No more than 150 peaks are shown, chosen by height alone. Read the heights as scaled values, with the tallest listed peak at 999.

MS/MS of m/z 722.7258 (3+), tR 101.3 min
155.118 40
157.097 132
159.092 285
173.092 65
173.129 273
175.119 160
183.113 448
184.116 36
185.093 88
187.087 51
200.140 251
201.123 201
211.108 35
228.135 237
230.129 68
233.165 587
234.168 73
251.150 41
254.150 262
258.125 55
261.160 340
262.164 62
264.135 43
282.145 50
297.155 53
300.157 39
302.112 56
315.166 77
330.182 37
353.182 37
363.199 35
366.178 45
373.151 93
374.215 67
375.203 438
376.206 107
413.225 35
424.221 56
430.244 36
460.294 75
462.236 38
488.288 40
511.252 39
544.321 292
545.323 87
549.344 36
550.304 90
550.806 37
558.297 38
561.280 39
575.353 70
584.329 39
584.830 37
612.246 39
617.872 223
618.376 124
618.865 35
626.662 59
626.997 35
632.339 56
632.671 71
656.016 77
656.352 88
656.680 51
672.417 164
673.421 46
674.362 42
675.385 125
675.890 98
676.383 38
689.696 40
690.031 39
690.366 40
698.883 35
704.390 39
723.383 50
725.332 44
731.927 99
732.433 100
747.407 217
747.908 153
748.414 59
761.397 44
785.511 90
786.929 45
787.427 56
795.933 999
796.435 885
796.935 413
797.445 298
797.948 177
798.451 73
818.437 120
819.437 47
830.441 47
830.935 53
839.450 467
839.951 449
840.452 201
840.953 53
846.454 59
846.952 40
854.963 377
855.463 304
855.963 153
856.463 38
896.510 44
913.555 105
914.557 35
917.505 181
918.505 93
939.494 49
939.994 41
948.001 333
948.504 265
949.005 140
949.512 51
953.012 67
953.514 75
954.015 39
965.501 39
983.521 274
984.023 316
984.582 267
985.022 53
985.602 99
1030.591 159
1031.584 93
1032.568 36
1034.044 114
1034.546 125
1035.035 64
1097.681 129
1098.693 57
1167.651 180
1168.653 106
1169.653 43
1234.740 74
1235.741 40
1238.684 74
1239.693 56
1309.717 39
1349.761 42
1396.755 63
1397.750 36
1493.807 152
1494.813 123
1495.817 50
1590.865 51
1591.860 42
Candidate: VTAWDMLDHLAQLKGLAQR - 0.90
PTMs: none | Molecular formula: C96H156N28O27S | Calculated monoisotopic mass: 2165.1415 Da | Matched intensity: 37% | Cleavages seen: 13 of 18 | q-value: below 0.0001 | Observed mass: 2165.156 Da | Residues whose order the peaks leave open: D5-M6, L10-A11, Q12-L13, G15-L16, A17-Q18
Ion assignments:
| m/z | ion |
|---|---|
| 183.11 | b2-H2O |
| 854.96 | y15 2+ |
| 948.00 | y16 2+ |
| 984.02 | y17 2+ iso1 |
| 855.46 | y15 2+ iso1 |
| 544.32 | y5 |
| 159.09 | immonium W |
| 983.52 | y17 2+ |
| 173.13 | a2 |
| 948.50 | y16 2+ iso1 |
| 254.15 | b3-H2O |
| 617.87 | y11 2+ |
| 201.12 | b2 |
| 672.42 | y6 |
| 175.12 | y1 |
| 855.96 | y15 2+ iso2 |
| 949.01 | y16 2+ iso2 |
| 1097.68 | y10 |
| 675.39 | y12 2+ |
| 1034.55 | y18 2+ iso1 |
| 618.38 | y11 2+ iso1 |
| 1034.04 | y18 2+ |
| 913.56 | y8 |
| 732.43 | y13 2+ iso1 |
| 731.93 | y13 2+ |
| 675.89 | y12 2+ iso1 |
| 373.15 | int(AWD) |
| 656.35 | y17 3+ iso1 |
| 545.32 | y5 iso1 |
| 656.02 | y17 3+ |
| 1234.74 | y11 |
| 632.67 | y16 3+ iso1 |
| 374.22 | y3 |
| 846.45 | y15-NH3 2+ |
| 1098.69 | y10 iso1 |
| 632.34 | y16 3+ |
| 949.51 | y16 2+ iso3 |
| 939.49 | y16-NH3 2+ |
| 673.42 | y6 iso1 |
| 366.18 | int(LDH) |
| 1349.76 | y12 |
| 939.99 | y16-NH3 2+ iso1 |
| 846.95 | y15-NH3 2+ iso1 |
| 690.37 | y18 3+ iso2 |
| 689.70 | y18 3+ |
| 1235.74 | y11 iso1 |
| 690.03 | y18 3+ iso1 |
| 856.46 | y15 2+ iso3 |
| 549.34 | y10 2+ |
| 184.12 | b2-H2O iso1 |
| 914.56 | y8 iso1 |

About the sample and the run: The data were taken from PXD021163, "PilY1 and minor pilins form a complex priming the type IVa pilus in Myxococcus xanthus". The biological source of the sample is Myxococcus xanthus DK 1622. Recorded for this sample: strain: DK1622 derivative. Protease for the digest: trypsin. Data acquired on Q Exactive.